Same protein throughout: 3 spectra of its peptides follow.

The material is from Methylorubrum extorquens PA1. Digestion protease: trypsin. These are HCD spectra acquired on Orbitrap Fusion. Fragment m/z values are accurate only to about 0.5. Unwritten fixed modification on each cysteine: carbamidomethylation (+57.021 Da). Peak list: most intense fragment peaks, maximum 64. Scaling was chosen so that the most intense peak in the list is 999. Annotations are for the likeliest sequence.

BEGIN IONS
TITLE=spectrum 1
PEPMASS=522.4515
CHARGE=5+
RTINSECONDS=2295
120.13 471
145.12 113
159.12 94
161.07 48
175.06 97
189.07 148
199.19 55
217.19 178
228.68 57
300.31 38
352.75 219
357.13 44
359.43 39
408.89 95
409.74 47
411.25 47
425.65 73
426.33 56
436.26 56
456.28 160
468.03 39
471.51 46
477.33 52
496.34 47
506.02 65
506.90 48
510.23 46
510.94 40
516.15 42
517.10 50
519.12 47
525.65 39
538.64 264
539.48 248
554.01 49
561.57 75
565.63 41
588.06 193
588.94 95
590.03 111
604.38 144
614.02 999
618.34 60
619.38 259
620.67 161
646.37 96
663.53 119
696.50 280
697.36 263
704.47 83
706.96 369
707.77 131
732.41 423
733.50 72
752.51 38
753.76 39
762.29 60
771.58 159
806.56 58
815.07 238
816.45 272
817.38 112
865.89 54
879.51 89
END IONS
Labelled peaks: 175.06 y1 +R; 189.07 y3++ +SD; 604.38 y5 +KV; 816.45 y7 +PD; 408.89 y7++; 477.33 y8++ +H; 614.02 y11++ +SEG; 663.53 y12++ +V; 706.96 y13++ +S; 771.58 y14++ +E; 815.07 y15++ +S; 456.28 b4; 228.68 b4++; 619.38 b5 +Y; 732.41 b6 +L; 879.51 b7 +F; 120.13 immonium F; 733.50 b6 iso1; 817.38 y7 iso1
What it could be: {"PRSDYLFTSESVSEGHPDKVSDR": "very strong, 99%"}

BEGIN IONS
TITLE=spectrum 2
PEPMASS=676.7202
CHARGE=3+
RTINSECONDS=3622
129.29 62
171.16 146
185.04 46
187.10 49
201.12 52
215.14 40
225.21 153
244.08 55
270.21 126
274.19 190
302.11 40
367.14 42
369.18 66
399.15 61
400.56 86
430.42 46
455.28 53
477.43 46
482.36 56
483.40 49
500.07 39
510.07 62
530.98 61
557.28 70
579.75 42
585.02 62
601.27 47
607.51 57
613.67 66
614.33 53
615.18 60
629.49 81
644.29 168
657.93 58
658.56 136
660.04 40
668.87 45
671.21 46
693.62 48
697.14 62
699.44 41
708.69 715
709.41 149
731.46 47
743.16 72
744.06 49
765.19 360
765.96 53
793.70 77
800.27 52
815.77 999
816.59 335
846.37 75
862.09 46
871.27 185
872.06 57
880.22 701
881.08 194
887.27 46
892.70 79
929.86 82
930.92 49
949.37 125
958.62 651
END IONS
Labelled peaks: 274.19 y2 +VR; 644.29 y6; 607.51 y11++; 657.93 y12++ +T; 708.69 y13++ +T; 765.19 y14++ +L; 815.77 y15++ +T; 880.22 y16++ +E; 929.86 y17++ +V; 171.16 b2 +LG; 270.21 b3 +V; 399.15 b4 +E; 871.27 y16-H2O++; 482.36 b5-H2O; 949.37 y18-H2O++ or y18-NH3++
What it could be: {"LGVETLTTTNRVVIAGEVR": "very strong, 99%"}

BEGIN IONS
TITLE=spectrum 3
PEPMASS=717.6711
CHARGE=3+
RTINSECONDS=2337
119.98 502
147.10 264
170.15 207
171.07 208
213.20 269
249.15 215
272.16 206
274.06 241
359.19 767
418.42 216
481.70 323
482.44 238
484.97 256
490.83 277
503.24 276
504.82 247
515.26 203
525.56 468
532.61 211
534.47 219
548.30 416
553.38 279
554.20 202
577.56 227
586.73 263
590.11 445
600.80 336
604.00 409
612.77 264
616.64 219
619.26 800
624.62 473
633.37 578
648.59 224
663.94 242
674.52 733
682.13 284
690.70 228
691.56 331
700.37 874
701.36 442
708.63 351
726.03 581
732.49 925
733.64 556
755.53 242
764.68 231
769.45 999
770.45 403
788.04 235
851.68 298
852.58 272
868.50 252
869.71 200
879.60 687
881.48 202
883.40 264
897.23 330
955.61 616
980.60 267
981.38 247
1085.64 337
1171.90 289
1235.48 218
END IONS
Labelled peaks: 147.10 y1 +K; 359.19 y3 +PD; 553.38 y5 +GH; 769.45 y7 +SE; 868.50 y8 +V; 955.61 y9 +S; 586.73 y11++ +SE; 619.26 b5; 732.49 b6 +L; 879.60 b7 +F; 980.60 b8 +T; 490.83 b8++; 897.23 b16++; 577.56 y11-H2O++; 525.56 b9-H2O++; 590.11 b10-H2O++; 633.37 y17+++ or b11-H2O++; 119.98 immonium F; 733.64 b6 iso1; 770.45 y7 iso1
What it could be: {"PRSDYLFTSESVSEGHPDK": "very strong, 99%"}

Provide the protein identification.
S-adenosylmethionine synthase (metK, A9W731).

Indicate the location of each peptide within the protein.
PRSDYLFTSESVSEGHPDK (2-20), PRSDYLFTSESVSEGHPDKVSDR (2-24), LGVETLTTTNRVVIAGEVR (42-60).

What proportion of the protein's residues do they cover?
11% of the protein: 42 of 391 residues.